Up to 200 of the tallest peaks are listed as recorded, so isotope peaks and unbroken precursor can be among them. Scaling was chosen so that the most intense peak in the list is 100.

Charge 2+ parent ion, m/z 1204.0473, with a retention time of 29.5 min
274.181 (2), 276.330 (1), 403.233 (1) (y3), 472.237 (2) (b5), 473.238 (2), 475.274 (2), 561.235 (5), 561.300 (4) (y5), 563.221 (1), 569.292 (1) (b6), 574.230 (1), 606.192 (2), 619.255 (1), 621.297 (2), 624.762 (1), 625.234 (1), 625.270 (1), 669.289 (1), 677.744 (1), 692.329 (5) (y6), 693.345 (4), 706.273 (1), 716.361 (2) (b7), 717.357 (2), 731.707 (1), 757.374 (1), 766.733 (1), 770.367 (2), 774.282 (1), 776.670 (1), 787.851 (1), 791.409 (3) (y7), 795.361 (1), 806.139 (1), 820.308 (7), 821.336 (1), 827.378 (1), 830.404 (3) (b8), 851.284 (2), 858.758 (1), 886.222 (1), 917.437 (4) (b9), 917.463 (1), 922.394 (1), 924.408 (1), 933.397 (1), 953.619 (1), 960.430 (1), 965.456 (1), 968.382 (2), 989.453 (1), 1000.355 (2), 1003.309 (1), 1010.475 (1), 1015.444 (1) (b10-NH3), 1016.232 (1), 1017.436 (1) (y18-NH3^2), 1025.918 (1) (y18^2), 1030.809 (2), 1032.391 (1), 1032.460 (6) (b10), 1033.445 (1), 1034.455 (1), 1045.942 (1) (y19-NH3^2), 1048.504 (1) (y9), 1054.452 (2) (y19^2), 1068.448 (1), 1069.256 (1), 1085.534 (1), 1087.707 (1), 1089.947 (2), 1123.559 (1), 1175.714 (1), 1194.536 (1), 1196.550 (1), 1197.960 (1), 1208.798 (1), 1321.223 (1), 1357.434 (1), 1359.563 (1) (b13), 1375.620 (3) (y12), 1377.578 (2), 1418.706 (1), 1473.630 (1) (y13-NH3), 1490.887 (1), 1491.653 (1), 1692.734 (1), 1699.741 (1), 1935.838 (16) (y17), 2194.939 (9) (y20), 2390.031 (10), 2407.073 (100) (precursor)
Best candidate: VISGDPFNSDPDDQEVMSAEVR, 99%
Mods: none
Chemical formula: C100H155N27O40S
Calculated mass: 2406.0645 Da
Backbone bonds with an ion: 14 of 21
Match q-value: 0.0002
Residues whose order the peaks leave open: V1-I2, P11-D13, Q14-E15, S18-A19, E20-R22

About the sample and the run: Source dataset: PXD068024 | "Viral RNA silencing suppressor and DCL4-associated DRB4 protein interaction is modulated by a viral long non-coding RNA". Source organism: Nicotiana benthamiana. The sample: material: leaf; treatment: TurboID-EYFP-p14 (bait); extract: streptavidin enrichment of biotinylated proteins; dose: 200 µM biotin; time: 40 h post-infiltration plus 6 h biotin; method: timsTOF Pro 2, DDA. The sample was digested using trypsin.